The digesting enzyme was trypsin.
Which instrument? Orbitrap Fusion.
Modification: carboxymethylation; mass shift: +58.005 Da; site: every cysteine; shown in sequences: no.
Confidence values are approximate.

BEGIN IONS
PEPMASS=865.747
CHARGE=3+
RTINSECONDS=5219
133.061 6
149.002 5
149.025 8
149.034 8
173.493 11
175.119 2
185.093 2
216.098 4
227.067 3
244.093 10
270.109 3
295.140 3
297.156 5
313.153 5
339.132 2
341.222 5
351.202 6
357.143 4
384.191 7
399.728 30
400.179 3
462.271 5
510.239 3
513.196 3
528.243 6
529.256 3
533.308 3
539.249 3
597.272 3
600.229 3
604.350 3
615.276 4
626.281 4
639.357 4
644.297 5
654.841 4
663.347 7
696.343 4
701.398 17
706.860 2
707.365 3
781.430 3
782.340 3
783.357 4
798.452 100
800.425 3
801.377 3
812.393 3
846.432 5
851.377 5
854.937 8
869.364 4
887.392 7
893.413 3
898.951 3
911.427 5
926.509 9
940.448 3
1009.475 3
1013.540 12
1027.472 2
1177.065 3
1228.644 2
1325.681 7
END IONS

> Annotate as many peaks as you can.
175.119: y1
185.093: SP internal
216.098: a2
227.067: b2-NH3
244.093: b2
270.109: PDG internal
297.156: PAQ internal
313.153: a3
351.202: y7++
357.143: PDGS internal
384.191: SPAQ internal
399.728: y8++
462.271: y4
513.196: b5
528.243: PSQSQ internal
533.308: y5
600.229: b6
604.350: y6
654.841: y13-NH3++
663.347: y13++
701.398: y7
706.860: y14++
707.365: y14++ isotope
781.430: y8-NH3
782.340: b8-H2O
798.452: y8
846.432: y17-NH3++
854.937: y17++
869.364: b9-H2O
926.509: y9
1013.540: y10
1228.644: y12
1325.681: y13

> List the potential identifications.
DQPDGSSLSPAQSPSQSQPPAASSLR
Certainty: almost certain, 99%
Other candidates: nothing close

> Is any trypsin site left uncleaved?
No missed sites.

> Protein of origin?
Myosin phosphatase Rho-interacting protein (MPRIP, Q6WCQ1), residues 212 to 237.

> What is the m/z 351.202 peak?
m/z: 351.202 | Ion: y7++ | Description: the last 7 residues (PAASSLR), charge 2+